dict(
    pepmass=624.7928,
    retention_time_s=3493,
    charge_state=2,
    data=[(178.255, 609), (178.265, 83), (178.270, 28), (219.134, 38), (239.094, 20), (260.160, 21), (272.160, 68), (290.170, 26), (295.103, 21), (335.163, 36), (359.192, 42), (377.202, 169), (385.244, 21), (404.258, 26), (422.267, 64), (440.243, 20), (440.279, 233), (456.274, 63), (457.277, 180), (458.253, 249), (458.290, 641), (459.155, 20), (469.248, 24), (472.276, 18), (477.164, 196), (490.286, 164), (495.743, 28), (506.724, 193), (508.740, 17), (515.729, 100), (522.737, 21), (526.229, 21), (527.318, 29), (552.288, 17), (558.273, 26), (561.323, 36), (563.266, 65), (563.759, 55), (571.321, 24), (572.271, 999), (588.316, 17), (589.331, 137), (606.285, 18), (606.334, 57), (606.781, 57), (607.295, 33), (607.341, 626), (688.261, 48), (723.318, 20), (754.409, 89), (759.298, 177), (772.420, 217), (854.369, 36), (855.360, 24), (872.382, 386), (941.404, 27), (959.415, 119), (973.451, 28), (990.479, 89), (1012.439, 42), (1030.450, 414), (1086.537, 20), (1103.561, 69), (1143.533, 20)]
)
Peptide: VDDM(+15.99)PNALSALS (0.99)
Molecular formula: C51H85N13O21S
Calculated monoisotopic mass: 1247.5704 Da
Cleavages seen: 7 of 11
Source protein: Hemoglobin subunit alpha (HBA1, P69905)
Measured neutral mass: 1247.571 Da
Labelled peaks:
- y2, 219.13
- y3-H2O, 272.16
- y3, 290.17
- y4-H2O, 359.19
- y4, 377.20
- int LSAL, 385.24
- b4-H2O, 459.16
- y5-H2O, 472.28
- b4, 477.16
- y5, 490.29
- y6, 561.32
- b6, 688.26
- y8-H2O, 754.41
- b7, 759.30
- y8, 772.42
- b8-H2O, 854.37
- b8-NH3, 855.36
- b8, 872.38
- b9-H2O, 941.40
- b9, 959.42
- b10-H2O, 1012.44
- b10, 1030.45
- b11, 1143.53

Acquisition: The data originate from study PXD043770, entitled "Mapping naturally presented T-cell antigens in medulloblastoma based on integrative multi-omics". Species sampled: Homo sapiens. Recorded for this sample: material: brain tumor tissue; clinical group: medulloblastoma; extract: HLA class I immunoprecipitation (W6/32). These peptides were analyzed without prior protease digestion. The peptide ions were fragmented by CID; the mass spectrometer was Orbitrap Fusion Lumos.